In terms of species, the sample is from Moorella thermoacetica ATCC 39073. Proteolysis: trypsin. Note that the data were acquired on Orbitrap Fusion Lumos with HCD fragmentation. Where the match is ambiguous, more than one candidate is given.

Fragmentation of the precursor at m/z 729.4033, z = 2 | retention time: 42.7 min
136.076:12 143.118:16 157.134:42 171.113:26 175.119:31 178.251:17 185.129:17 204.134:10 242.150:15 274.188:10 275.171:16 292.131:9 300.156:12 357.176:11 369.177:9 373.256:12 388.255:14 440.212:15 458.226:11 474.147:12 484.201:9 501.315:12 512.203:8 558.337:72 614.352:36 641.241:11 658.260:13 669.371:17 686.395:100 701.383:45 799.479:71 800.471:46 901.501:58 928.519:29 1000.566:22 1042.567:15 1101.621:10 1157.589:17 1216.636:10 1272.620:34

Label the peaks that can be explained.
204.134 [y2], 275.171 [y3], 388.255 [y4], 614.352 [y6], 701.383 [y7], 901.501 [y9], 1000.566 [y10], 1101.621 [y11], 1216.636 [y12], 171.113 [b2], 242.150 [b3], 357.176 [b4], 458.226 [b5], 440.212 [b5-H2O], 143.118 [a2]

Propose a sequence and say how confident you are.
{"VAADTVTVSPEIAGK": "90%"}
Probably co-isolated: ALDDNEIQGGAVVR [z=2] - 175.119 [y1], 185.129 [b2], 274.188 [y2], 300.156 [b3], 373.256 [y3], 501.315 [y5], 558.337 [y6], 686.395 [y7], 799.479 [y8], 928.519 [y9], 1042.567 [y10], 1157.589 [y11], 1272.620 [y12]